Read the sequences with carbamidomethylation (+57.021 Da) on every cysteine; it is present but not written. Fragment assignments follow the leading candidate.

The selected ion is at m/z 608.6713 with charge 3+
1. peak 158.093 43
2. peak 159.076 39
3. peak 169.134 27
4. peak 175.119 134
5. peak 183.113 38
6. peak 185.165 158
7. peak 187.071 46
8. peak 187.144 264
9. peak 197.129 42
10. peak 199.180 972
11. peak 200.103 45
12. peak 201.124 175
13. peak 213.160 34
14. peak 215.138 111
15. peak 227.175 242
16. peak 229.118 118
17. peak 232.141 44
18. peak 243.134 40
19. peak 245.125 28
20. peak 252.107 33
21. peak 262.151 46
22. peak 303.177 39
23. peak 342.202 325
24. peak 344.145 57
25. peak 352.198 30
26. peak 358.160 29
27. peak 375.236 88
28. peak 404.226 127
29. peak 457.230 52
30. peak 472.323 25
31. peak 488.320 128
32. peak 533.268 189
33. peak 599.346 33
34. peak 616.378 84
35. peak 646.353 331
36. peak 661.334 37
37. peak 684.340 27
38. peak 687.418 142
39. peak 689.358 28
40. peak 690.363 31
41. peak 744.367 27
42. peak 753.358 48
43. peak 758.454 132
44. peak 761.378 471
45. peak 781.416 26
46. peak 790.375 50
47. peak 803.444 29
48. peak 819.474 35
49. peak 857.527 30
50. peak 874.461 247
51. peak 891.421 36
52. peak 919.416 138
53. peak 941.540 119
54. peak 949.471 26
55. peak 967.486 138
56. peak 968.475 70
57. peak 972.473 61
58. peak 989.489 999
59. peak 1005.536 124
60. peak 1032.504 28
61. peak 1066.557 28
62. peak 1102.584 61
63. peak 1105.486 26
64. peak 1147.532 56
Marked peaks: y1 +R = 175.119; y2 +S = 262.151; y3 +I = 375.236; y4 +L = 488.320; y5 +Q = 616.378; y6 +A = 687.418; y7 +A = 758.454; y8 +V = 857.527; b2 +TI = 215.138; b7 = 781.416; b9 +GE = 967.486; b10 +V = 1066.557; y1-NH3 = 158.093; y2-NH3 = 245.125; y5-NH3 = 599.346; y13-H2O²⁺ = 689.358; b2-H2O = 197.129; b9-H2O = 949.471; a2 = 187.144; int. TIH = 352.198
Likeliest peptide: TITIHNTGEVAAQLISR - confident
PTMs: none
Formula: C78H134N24O26
Monoisotopic mass: 1822.9901 Da
Mass error: +1.1 ppm
Explained intensity: 21%
Cleavages seen: 10 of 16
Source protein: Protein ApaG (apaG, Q1LIH9)
Position in protein: 31-47
Species: Cupriavidus metallidurans
Neutral mass: 1822.992 Da
Order not fixed by the main ion series: T1-I2, T3-T7, G8-E9

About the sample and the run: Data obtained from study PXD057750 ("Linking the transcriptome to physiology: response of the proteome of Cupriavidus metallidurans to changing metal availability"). The sample is from Cupriavidus metallidurans CH34. Sample conditions: medium: Tris-buffered mineral salt medium with sodium gluconate. The protease here was trypsin. Spectra were acquired by HCD fragmentation; the instrument was Orbitrap Exploris 480.